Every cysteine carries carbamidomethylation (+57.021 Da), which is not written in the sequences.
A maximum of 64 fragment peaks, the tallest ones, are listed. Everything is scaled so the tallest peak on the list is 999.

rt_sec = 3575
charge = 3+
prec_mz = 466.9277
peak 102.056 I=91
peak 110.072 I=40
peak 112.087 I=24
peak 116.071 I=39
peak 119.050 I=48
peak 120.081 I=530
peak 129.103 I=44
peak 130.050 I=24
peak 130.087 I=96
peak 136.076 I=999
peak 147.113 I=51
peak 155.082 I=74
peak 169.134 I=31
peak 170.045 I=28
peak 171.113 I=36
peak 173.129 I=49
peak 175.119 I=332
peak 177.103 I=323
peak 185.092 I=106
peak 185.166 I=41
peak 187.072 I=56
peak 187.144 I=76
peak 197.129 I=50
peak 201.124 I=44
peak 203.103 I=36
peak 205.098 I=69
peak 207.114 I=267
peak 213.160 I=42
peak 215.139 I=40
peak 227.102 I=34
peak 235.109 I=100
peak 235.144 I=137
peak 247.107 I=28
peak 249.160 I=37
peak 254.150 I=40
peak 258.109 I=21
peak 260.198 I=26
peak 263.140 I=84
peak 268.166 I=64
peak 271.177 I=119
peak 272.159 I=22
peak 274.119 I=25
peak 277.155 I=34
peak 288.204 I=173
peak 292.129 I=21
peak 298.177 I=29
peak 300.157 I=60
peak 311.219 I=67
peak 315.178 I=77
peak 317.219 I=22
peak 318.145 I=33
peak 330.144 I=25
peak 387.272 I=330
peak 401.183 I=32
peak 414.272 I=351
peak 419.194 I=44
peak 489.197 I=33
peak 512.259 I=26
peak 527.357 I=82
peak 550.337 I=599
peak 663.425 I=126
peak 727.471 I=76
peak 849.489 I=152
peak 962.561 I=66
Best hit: AYTTLGEIYVLR, probability 99%
Mass error: +4.1 ppm
Bond coverage: 7 of 11
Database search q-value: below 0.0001
Protein: Tetratricopeptide repeat-like domain-containing protein (HMPREF9195_00139, A0AA87NU22)
Location: 103-114
Precursor neutral mass: 1397.761 Da
Order not fixed by the main ion series: A1-Y2, T3-L5, G6-E7
Annotated peaks: 136.076 Y immonium; 550.337 y4; 175.119 y1; 387.272 y3; 207.114 a2; 288.204 y2; 849.489 y7; 235.144 internal-YV-CO; 663.425 y5; 271.177 y2-NH3; 185.092 internal-TT-H2O; 235.109 b2; 102.056 E immonium; 263.140 internal-YV; 187.144 internal-TL-CO; 300.157 internal-LGE; 187.072 internal-GE; 197.129 internal-TL-H2O; 419.194 b4-H2O; 213.160 internal-VL; 185.166 internal-VL-CO; 215.139 internal-TL; 254.150 internal-TLG-H2O; 249.160 internal-IY-CO; 171.113 internal-LG; 203.103 internal-TT; 277.155 internal-IY; 318.145 b3-H2O; 112.087 R-NH3 immonium; 272.159 internal-TLG

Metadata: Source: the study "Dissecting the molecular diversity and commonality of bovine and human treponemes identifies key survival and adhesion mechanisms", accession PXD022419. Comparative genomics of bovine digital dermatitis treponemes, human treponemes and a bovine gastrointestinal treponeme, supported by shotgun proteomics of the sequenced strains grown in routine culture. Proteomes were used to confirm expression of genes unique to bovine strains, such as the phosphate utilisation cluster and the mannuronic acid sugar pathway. Experimental condition: material: cell pellet. Proteins were proteolysed with trypsin. The mass spectrometer used for acquisition was Q Exactive.